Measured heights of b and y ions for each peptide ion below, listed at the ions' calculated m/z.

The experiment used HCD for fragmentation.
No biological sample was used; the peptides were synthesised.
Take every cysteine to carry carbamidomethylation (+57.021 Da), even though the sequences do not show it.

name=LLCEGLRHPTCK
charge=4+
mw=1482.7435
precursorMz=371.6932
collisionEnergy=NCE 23
147.113,4 [y1] 227.175,7 [b2] 253.126,21 [y4++] 323.508,2 [y8+++] 366.522,2 [y9+++] 408.191,3 [y3] 419.866,87 [y10+++] 457.560,100 [y11+++] 484.758,12 [y8++] 505.244,7 [y4]
549.280,19 [y9++] 629.295,21 [y10++]

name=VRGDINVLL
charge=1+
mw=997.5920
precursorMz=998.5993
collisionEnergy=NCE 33
256.177,17 [b2] 428.225,100 [b4] 541.309,16 [b5] 655.352,15 [b6] 754.421,17 [b7] 867.505,28 [b8]

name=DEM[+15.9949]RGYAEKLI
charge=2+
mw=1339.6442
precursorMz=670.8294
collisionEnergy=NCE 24
132.102,1 [y1] 245.077,1 [b2] 245.186,12 [y2] 373.281,6 [y3] 392.112,1 [b3] 420.171,1 [b7++] 484.693,2 [b8++] 502.324,2 [y4] 548.740,14 [b9++] 573.361,1 [y5]
605.282,100 [b10++] 613.316,9 [y10++] 768.298,5 [b6] 839.335,8 [b7] 968.378,22 [b8] 1096.473,11 [b9] 1209.557,1 [b10]

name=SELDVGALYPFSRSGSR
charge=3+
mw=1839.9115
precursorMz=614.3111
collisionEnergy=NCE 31
175.119,5 [y1] 217.082,34 [b2] 330.166,6 [b3] 445.193,13 [b4] 447.233,5 [y8++] 528.765,10 [y9++] 544.261,3 [b5] 585.307,11 [y10++] 620.825,13 [y11++] 649.336,100 [y12++]
649.338,100 [y6] 698.870,47 [y13++] 718.364,3 [b13++] 756.384,55 [y14++] 785.404,2 [b8] 812.926,40 [y15++] 893.459,2 [y8]

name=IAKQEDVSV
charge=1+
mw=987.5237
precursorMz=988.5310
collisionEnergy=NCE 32
185.128,5 [b2] 205.118,8 [y2] 313.223,31 [b3] 441.282,100 [b4] 570.325,61 [b5] 676.315,14 [y6] 685.352,86 [b6] 784.420,89 [b7] 804.410,56 [y7] 871.452,31 [b8]
875.447,14 [y8]

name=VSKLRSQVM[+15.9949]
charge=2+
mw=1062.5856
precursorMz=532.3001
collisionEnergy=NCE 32
166.053,100 [y1] 187.108,8 [b2] 265.122,12 [y2] 400.243,9 [b7++] 428.287,3 [b4] 439.250,26 [y7++] 449.777,10 [b8++] 482.766,58 [y8++] 584.388,3 [b5] 636.313,16 [y5]
749.397,33 [y6] 799.478,21 [b7] 877.492,19 [y7] 898.547,16 [b8] 964.524,17 [y8]

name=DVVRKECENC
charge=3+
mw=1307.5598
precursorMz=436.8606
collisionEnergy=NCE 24
179.048,71 [y1] 215.103,43 [b2] 293.091,4 [y2] 314.171,4 [b3] 364.208,3 [b6++] 444.224,7 [b7++] 470.272,6 [b4] 498.205,2 [y7++] 508.745,23 [b8++] 547.740,83 [y8++]
565.767,100 [b9++] 597.274,2 [y9++] 598.367,2 [b5] 727.410,4 [b6]

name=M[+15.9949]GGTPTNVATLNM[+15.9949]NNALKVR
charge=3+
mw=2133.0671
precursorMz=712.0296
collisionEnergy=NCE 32
175.119,22 [y1] 205.064,61 [b2] 262.086,27 [b3] 274.187,21 [y2] 350.727,2 [y6++] 363.133,37 [b4] 402.282,17 [y3] 481.266,5 [y8++] 515.366,8 [y4] 538.287,11 [y9++]
586.404,10 [y5] 594.830,8 [y10++] 645.353,13 [y11++] 675.277,3 [b7] 680.872,29 [y12++] 700.446,8 [y6] 730.406,8 [y13++] 774.345,2 [b8] 787.428,15 [y14++] 814.489,17 [y7]
837.951,11 [y15++] 886.478,100 [y16++] 937.002,10 [y17++] 961.525,11 [y8] 965.512,6 [y18++] 994.023,3 [y19++] 1075.568,24 [y9] 1188.652,11 [y10] 1289.699,14 [y11] 1360.737,18 [y12]

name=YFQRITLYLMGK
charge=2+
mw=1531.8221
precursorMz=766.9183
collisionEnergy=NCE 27
147.113,30 [y1] 204.134,100 [y2] 335.175,68 [y3] 448.259,34 [y4] 461.761,9 [b7++] 543.293,18 [b8++] 595.299,11 [b4] 599.835,6 [b9++] 611.322,24 [y5] 611.852,7 [y10++]
685.387,7 [y11++] 708.383,6 [b5] 724.406,8 [y6] 809.430,8 [b6] 922.515,33 [b7] 938.538,6 [y8] 1085.578,65 [b8] 1094.639,5 [y9] 1198.662,86 [b9] 1222.698,5 [y10]
1329.702,73 [b10] 1386.724,34 [b11]